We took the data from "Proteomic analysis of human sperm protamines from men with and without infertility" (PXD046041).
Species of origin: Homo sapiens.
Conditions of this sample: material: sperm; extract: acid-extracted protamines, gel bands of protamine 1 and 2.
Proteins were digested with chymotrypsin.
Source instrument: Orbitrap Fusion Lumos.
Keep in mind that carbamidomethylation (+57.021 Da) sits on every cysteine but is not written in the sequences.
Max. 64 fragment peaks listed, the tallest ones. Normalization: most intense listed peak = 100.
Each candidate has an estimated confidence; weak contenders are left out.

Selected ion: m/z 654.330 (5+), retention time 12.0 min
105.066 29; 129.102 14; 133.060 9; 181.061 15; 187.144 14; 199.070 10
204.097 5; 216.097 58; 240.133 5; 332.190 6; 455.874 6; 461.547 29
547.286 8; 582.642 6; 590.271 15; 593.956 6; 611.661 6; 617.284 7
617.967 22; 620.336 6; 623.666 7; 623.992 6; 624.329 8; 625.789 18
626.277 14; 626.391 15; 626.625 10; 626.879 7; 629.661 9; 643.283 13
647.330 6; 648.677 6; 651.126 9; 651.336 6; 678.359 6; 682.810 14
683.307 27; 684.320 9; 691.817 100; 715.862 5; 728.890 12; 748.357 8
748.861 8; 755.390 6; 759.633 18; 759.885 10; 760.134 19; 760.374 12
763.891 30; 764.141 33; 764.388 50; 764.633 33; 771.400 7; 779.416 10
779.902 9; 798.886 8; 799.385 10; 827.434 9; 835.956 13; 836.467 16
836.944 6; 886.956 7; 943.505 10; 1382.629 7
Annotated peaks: 133.06 y1, 204.10 y2, 332.19 y3, 547.29 y5, 643.28 y11^2+, 1382.63 y12, 691.82 y12^2+, 461.55 y12^3+, 748.36 y13^2+, 798.89 y14^2+, 216.10 b2, 715.86 b13^2+, 779.90 b14^2+, 886.96 b16^2+, 943.51 b17^2+, 682.81 y12-H2O^2+, 683.31 y12-NH3^2+, 199.07 b2-NH3, 827.43 b15-H2O^2+, 748.86 y13^2+ isotope, 799.39 y14^2+ isotope
Top hit: SQTEEKAQGKSQKQITIPSQEQEHSQKAN [highly likely, 90%]
Formula: C134H223N43O52
Theoretical neutral mass: 3266.6127 Da
Precursor neutral mass: 3266.614 Da
Order not shown by the fragments: S1-Q2, T3-K13, S19-H24, S25-Q26